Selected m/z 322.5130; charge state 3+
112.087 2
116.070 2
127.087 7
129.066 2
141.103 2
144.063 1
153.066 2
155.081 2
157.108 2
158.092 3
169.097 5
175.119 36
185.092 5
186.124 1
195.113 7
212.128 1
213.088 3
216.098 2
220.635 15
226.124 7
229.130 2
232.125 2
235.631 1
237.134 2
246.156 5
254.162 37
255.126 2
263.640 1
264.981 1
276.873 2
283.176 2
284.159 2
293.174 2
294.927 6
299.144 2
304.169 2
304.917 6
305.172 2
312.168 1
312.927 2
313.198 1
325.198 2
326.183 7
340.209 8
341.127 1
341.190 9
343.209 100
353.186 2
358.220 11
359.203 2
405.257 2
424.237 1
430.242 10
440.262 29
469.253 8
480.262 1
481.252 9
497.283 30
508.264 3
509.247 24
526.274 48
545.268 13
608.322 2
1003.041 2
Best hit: RPSQGPPAR
Match probability: 99%
PTMs: none; Elemental formula: C40H68N16O12; Calculated mass: 964.5203 Da; Error: -3.2 ppm; Share of listed intensity explained: 79%; Species: Homo sapiens; Precursor neutral mass: 964.517 Da
Identified fragments: 112.087: Imm-R-NH3, 127.087: int GP-CO, 141.103: int PA-CO, 155.081: int GP, 157.108: y1-H2O, 158.092: y1-NH3, 169.097: int PA, 175.119: y1, 185.092: int PS, 195.113: int PP, 216.098: int SQ, 220.635: y4 2+, 226.124: b4-H2O 2+, 229.130: y2-NH3, 237.134: b2-NH3, 246.156: y2, 254.162: b2, 255.126: b5-NH3 2+, 263.640: b5 2+, 312.168: b6 2+, 313.198: a3, 325.198: y3-H2O, 326.183: y3-NH3, 341.190: b3, 343.209: y3, 440.262: y4, 469.253: b4, 480.262: y5-NH3, 497.283: y5, 508.264: b5-H2O, 509.247: b5-NH3, 526.274: b5

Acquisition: Source species: Homo sapiens. Proteins were cut into peptides with trypsin. How were the ions fragmented? By HCD.